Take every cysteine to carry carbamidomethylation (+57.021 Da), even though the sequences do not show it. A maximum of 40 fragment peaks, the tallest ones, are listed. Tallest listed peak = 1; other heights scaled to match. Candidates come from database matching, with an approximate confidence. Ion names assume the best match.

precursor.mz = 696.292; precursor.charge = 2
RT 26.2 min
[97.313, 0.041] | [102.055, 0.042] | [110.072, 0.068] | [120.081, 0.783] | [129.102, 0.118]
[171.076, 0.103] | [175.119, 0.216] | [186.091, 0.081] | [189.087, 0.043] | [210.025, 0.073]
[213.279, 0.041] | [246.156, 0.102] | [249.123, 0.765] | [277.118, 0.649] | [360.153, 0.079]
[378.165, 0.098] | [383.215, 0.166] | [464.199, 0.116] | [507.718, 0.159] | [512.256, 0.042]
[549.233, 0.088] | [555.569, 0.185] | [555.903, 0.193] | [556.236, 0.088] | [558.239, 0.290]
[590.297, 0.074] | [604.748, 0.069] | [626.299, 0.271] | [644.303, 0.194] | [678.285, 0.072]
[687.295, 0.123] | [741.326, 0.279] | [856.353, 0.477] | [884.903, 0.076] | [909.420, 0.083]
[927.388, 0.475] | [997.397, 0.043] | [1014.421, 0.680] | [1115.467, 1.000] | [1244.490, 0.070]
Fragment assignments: 102.055 -> Imm-E; 110.072 -> Imm-H; 120.081 -> Imm-F; 171.076 -> int. TS-H2O; 175.119 -> y1; 189.087 -> int. TS; 246.156 -> y2; 249.123 -> a2; 277.118 -> b2; 360.153 -> b3-H2O; 378.165 -> b3; 383.215 -> y3; 464.199 -> y8²⁺; 507.718 -> y9²⁺; 512.256 -> y4; 549.233 -> y10-H2O²⁺; 558.239 -> y10²⁺; 626.299 -> y5; 687.295 -> prec-H2O²⁺; 741.326 -> y6; 856.353 -> y7; 927.388 -> y8; 997.397 -> y9-NH3; 1014.421 -> y9; 1115.467 -> y10
Proposed sequence: FETSADDNEHAR, 99%
Mods: none; Chemical formula: C56H82N18O24; Theoretical neutral mass: 1390.5749 Da; Share of listed intensity explained: 83%; Bonds covered: 10 of 11; Source protein: Amyloid beta precursor like protein 2 (APLP2, Q06481); Protein positions: 378-389; Observed mass: 1390.569 Da

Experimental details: Sample: Homo sapiens. Sample conditions: material: lung tissue; clinical group: lung adenocarcinoma tumor; method: nanoLC-MS/MS, Q Exactive Plus, data-dependent, label-free. Fragmentation method: HCD.